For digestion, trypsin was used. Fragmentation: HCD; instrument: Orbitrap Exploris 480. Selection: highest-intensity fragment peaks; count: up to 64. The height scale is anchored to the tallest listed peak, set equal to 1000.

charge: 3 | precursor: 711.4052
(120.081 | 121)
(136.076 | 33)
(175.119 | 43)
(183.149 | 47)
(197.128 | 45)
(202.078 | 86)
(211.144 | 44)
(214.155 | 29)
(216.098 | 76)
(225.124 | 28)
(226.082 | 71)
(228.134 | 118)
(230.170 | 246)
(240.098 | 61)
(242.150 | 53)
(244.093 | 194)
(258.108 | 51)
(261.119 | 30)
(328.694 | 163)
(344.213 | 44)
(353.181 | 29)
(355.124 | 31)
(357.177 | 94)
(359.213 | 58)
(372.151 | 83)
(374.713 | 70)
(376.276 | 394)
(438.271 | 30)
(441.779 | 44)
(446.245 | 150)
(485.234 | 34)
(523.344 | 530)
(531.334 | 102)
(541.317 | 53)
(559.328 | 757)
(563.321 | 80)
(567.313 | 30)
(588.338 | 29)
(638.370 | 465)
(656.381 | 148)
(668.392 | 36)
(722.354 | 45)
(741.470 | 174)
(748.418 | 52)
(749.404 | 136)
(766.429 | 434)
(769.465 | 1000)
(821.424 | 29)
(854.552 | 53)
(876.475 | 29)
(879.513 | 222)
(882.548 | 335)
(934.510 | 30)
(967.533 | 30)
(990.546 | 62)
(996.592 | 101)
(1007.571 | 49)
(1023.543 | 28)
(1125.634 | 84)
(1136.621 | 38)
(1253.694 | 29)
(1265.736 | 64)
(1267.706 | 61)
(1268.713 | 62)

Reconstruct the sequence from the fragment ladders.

From precursor m/z 711.4052 and charge 3+, the neutral mass comes to 2131.194 Da.

y ions read from the C-terminal end; the starting point is water plus a proton (19.018):
y1 376.276: +357.258 = K(+229.16)
y2 523.344: +147.068 = F
y3 638.370: +115.026 = D
y4 766.429: +128.059 = Q
y5 879.513: +113.084 = L/I
y6 1007.571: +128.058 = Q
y7 1136.621: +129.050 = E
Going from the last y ion to the whole peptide (MH+): 995.58 = an unassigned stretch

b ions: N-terminus first, starting mass one proton (1.007):
b1 359.213: +358.206 = E with the terminal +229.16
b2 446.245: +87.032 = S
b3 559.328: +113.083 = L/I
b4 656.381: +97.053 = P
b5 769.465: +113.084 = L/I
b6 882.548: +113.083 = L/I
b7 996.592: +114.044 = N
b8 1125.634: +129.042 = E
b9 1253.694: +128.060 = Q

Match = [+229.1629]-ESLPIINEQLQDFK[+229.1629], mass (calc.) = 2131.193 Da. The ladders do not distinguish L from I.

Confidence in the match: 0.99
What each peak is:
120.081 → imm F
183.149 → internal LP-CO
211.144 → internal LP
214.155 → internal QL-CO
216.098 → internal NE-CO
226.082 → internal NE-H2O
228.134 → internal IN
230.170 → intact tag
240.098 → internal EQ-H2O
242.150 → internal QL
244.093 → internal NE
258.108 → internal EQ
357.177 → internal INE
359.213 → b1
372.151 → internal NEQ
374.713 → y4-H2O 2+
376.276 → y1
438.271 → internal PIIN
446.245 → b2
485.234 → internal INEQ
523.344 → y2
531.334 → a3
541.317 → b3-H2O
559.328 → b3
567.313 → internal PIINE
638.370 → y3
656.381 → b4
741.470 → a5
748.418 → y4-H2O
749.404 → y4-NH3
766.429 → y4
769.465 → b5
854.552 → a6
879.513 → y5
882.548 → b6
990.546 → y6-NH3
996.592 → b7
1007.571 → y6
1125.634 → b8
1136.621 → y7
1253.694 → b9